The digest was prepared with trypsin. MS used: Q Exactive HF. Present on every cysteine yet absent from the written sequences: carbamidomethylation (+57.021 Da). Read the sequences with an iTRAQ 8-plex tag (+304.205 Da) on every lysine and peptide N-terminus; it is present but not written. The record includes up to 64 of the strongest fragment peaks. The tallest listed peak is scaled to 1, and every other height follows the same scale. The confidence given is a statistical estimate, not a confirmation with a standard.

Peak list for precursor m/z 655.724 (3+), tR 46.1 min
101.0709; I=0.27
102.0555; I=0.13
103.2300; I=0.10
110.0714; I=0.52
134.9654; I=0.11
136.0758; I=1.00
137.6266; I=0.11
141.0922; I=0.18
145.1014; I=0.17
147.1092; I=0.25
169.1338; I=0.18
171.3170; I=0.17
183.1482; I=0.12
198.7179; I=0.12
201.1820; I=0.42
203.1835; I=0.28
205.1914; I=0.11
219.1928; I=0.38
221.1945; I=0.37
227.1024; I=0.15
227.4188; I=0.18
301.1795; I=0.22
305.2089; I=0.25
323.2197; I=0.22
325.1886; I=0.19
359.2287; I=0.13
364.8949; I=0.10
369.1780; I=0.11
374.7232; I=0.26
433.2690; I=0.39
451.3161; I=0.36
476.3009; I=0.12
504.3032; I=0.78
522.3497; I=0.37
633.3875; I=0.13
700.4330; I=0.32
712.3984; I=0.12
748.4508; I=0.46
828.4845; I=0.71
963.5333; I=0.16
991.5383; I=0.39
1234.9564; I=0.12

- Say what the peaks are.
  136.0758: imm Y | 504.3032: b2 | 828.4845: b5 | 748.4508: y4 | 991.5383: b6 | 433.2690: b1 | 522.3497: y2 | 451.3161: y1 | 700.4330: b4 | 101.0709: imm Q | 374.7232: y4 2+ | 305.2089: cleaved tag | 227.1024: int(PE) | 633.3875: y3-H2O | 102.0555: imm E

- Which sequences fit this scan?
  #1 QAPVQYLLPEAK | very strong, 99%

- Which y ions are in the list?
  y1, y2 and y4.